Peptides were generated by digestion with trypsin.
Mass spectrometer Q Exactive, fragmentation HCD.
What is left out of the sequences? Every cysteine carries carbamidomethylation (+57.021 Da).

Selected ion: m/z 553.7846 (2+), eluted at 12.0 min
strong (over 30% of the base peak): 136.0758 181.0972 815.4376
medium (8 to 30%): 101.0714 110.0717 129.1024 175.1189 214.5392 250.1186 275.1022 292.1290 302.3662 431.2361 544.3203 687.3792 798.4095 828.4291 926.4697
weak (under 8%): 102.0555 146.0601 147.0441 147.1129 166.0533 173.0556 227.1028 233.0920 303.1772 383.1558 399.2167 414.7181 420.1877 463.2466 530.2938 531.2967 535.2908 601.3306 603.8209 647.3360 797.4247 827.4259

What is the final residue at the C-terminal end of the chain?
Residue: arginine (R).

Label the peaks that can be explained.
y_1 +R: 175.1189
y_2 +Q: 303.1772
y_3 +Q: 431.2361
y_4 +I: 544.3203
y_5 +E(me): 687.3792
y_6 +Q: 815.4376
b_2 +YQ: 292.1290
b_3 +Q: 420.1877
y_6-H2O: 797.4247
y_6-NH3: 798.4095
y_6-H2O^2: 399.2167
y_7-NH3: 926.4697
y_7-H2O^2: 463.2466
b_2-NH3: 275.1022
Imm-Q: 101.0714
Imm-Y: 136.0758

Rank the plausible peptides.
* YQQE(me)IQQR | probable

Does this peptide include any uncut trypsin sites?
Missed sites: 0.